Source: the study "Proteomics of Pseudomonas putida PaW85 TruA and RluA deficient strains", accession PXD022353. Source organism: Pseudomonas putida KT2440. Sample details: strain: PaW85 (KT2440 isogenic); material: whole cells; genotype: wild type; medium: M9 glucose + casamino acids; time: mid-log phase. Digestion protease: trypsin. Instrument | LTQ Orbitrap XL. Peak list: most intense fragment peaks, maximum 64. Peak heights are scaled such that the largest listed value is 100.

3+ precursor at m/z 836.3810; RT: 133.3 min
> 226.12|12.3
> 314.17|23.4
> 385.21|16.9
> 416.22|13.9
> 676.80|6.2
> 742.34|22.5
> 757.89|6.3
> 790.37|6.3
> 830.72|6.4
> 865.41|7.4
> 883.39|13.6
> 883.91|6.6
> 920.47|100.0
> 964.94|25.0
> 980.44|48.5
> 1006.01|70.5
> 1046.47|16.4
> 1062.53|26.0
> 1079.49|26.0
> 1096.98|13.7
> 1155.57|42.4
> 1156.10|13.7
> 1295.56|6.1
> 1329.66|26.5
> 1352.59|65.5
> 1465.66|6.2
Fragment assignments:
865.41  y7
980.44  y8
1079.49  y9
1295.56  y11
1352.59  y12
676.80  y12++
1465.66  y13
790.37  y14++
883.39  y15++
964.94  y16++
1046.47  y17++
1096.98  y18++
416.22  b4
742.34  b6
830.72  prec-NH3+++
Top hit: ADKTYYWNLGSEVDTDKQMDK
Confidence in the match: almost certain
Mods: none; Precursor error: -4.4 ppm; Intensity explained: 45%; Cleavages seen: 11 of 20; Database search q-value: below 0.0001; Protein: Tol-Pal system protein TolR (tolR, Q88NI7); Position in protein: 68-88; Residues the ladder does not order: A1-K3, S11-E12, T15-K21